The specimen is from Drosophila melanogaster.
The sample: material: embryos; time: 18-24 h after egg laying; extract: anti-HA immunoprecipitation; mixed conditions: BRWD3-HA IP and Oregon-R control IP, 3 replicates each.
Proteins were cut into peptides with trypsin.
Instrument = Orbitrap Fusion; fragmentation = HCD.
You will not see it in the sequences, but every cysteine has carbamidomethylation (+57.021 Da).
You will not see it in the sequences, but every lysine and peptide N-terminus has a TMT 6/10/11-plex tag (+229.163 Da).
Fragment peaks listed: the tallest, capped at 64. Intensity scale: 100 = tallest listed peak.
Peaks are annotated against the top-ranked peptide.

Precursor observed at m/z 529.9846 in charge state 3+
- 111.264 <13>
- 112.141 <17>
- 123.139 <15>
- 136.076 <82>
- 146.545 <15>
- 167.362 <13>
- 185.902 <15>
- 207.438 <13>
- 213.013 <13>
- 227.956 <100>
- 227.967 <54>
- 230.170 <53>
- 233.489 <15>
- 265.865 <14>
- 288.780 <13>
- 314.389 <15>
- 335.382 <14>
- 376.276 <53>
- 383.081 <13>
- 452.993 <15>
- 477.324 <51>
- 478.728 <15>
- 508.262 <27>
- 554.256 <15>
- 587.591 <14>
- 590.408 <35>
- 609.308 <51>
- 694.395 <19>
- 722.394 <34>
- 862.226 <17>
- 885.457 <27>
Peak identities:
- 136.08: Y immonium
- 230.17: whole tag
- 376.28: y1
- 477.32: y2
- 508.26: b2
- 590.41: y3
- 609.31: b3
- 694.40: a4
- 722.39: b4
- 885.46: b5
Sequences that fit:
* YDTIYLITK: secure
Mods: only the fixed ones | Theoretical neutral mass: 1586.9325 Da | Precursor error: -0.4 ppm | Intensity explained: 50% | Cleavages seen: 7 of 8 | Measured neutral mass: 1586.932 Da